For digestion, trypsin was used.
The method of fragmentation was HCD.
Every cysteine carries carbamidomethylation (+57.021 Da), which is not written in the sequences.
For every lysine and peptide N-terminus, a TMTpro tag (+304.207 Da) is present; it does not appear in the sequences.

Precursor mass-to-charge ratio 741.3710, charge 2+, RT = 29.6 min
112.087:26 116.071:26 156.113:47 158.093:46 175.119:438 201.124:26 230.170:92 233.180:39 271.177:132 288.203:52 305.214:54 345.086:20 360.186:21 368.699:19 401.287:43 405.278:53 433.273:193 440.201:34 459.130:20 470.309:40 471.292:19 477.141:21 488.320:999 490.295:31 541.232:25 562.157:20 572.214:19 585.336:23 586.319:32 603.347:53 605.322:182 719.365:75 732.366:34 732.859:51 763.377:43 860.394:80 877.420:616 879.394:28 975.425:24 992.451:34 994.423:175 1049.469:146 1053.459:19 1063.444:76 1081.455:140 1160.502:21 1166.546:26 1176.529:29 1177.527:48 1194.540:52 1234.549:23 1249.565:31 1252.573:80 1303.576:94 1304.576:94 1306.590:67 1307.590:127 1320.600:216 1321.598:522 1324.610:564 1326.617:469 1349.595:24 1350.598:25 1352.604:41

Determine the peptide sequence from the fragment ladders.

Precursor record: m/z 741.3710 | charge 2+ | neutral mass 1480.727 Da.

y series | from C-terminus | start H2O + H+ (19.018):
y1 175.119: +156.101 = R
y2 288.203: +113.084 = L/I
y3 401.287: +113.084 = L/I
y4 488.320: +87.033 = S
y5 603.347: +115.027 = D
y6 763.377: +160.030 = C(+57.02)
y7 877.420: +114.043 = N
y8 992.451: +115.031 = D
y9 1049.469: +57.018 = G
Last y ion to MH+: 432.27 = Q with the terminal +304.21

The b series goes from the N-terminus, and its starting value is a proton (1.007):
b1 433.273: +432.266 = Q with the terminal +304.21
b2 490.295: +57.022 = G
b3 605.322: +115.027 = D
b4 719.365: +114.043 = N
b5 879.394: +160.029 = C(+57.02)
b6 994.423: +115.029 = D
b7 1081.455: +87.032 = S
b8 1194.540: +113.085 = L/I
End of the b ladder to MH+ - H2O: 269.18 = a gap, perhaps L/I + R

The peptide QGDNCDSIIR is the match, with a theoretical mass of 1480.726 Da. The steps do not tell L from I, so the letters chosen there are not shown by the ladders.

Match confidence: very high, 99%
Peaks accounted for: 488.320: y4; 877.420: y7; 175.119: y1; 433.273: b1; 605.322: b3; 994.423: b6; 1049.469: y9; 1081.455: b7; 271.177: y2-NH3; 860.394: y7-NH3; 1063.444: b7-H2O; 719.365: b4; 305.214: tag ion; 603.347: y5; 405.278: a1; 1194.540: b8; 288.203: y2; 732.859: p-NH3++; 158.093: y1-NH3; 401.287: y3; 763.377: y6; 470.309: y4-H2O; 992.451: y8; 732.366: p-H2O++; 586.319: y5-NH3; 490.295: b2; 1176.529: b8-H2O; 879.394: b5; 112.087: immonium R-NH3; 1166.546: a8; 201.124: internal-SI; 975.425: y8-NH3; 585.336: y5-H2O; 477.141: internal-NCDS; 1053.459: a7; 471.292: y4-NH3